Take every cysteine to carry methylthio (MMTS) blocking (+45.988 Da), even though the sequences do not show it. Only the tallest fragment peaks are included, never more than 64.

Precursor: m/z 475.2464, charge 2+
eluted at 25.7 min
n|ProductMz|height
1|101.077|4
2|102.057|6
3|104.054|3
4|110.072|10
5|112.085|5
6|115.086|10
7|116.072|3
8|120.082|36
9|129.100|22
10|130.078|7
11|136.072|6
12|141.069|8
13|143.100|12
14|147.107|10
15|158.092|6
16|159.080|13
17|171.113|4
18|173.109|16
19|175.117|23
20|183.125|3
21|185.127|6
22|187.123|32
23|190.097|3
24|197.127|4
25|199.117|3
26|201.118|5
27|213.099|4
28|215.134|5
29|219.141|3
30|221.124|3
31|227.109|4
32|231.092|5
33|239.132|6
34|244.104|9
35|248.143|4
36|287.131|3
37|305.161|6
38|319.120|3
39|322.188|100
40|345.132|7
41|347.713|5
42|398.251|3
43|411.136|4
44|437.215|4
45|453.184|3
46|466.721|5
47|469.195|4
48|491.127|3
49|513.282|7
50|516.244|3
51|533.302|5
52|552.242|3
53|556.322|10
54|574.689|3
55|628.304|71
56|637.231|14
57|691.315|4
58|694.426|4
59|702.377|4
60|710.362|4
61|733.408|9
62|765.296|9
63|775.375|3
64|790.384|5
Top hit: AAVRDDFR [95%]
Molecular formula: C40H64N14O13; Calculated monoisotopic mass: 948.4777 Da; Explained intensity: 47%; Cleavages seen: 4 of 7; Protein match: 3-hydroxyisobutyryl-CoA hydrolase (KY290_032685, A0ABQ7UEI5); Protein positions: 328-335
Identified fragments: {"a2": 115.086, "immonium F": 120.082, "y1-NH3": 158.092, "internal AV": 171.113, "y1": 175.117, "y2-NH3": 305.161, "y2": 322.188, "b4": 398.251, "y3": 437.215, "b5": 513.282, "y4": 552.242, "b6": 628.304, "y5-NH3": 691.315, "b7": 775.375, "y6-NH3": 790.384}

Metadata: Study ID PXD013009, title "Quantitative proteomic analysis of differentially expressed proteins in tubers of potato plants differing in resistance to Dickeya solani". The sample analysed here came from Solanum tuberosum. The sample: material: tuber tissue. The protein sample was treated with trypsin for digestion. The mass spectrometer used for acquisition was Q Exactive.